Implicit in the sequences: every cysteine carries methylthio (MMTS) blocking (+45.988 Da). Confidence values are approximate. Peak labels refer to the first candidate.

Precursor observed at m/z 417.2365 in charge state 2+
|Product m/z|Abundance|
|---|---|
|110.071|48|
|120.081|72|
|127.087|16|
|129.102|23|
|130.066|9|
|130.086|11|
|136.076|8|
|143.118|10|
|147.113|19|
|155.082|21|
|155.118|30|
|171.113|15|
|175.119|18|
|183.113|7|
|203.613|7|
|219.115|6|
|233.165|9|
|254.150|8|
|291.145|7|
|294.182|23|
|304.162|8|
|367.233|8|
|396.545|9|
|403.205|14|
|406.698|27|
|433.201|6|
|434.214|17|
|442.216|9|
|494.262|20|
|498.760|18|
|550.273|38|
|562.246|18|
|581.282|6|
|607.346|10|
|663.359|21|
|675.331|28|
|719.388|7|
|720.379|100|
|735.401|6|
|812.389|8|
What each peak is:
* 120.081 = imm F
* 143.118 = a2
* 171.113 = b2
* 175.119 = y1
* 403.205 = y3
* 550.273 = y4
* 663.359 = y5
* 720.379 = y6
Likeliest peptide: IGLFNNR
Assignment confidence: confident, 99%
Error: +3.5 ppm; Explained intensity: 39%; Cleavages seen: 5 of 6; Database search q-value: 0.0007; Protein: Glycogen [starch] synthase, liver (Gys2, P17625); Position in protein: 463-469; Species: Rattus norvegicus; Order taken from the database: none

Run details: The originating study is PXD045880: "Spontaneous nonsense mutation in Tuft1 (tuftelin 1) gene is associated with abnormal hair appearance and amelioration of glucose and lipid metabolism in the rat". Sample source (organism): Rattus norvegicus. The sample: strain: BXH6 recombinant inbred; material: liver; genotype: Tuft1 nonsense mutant. Proteins were proteolysed with trypsin. Instrument: Orbitrap Exploris 480; fragmentation: HCD.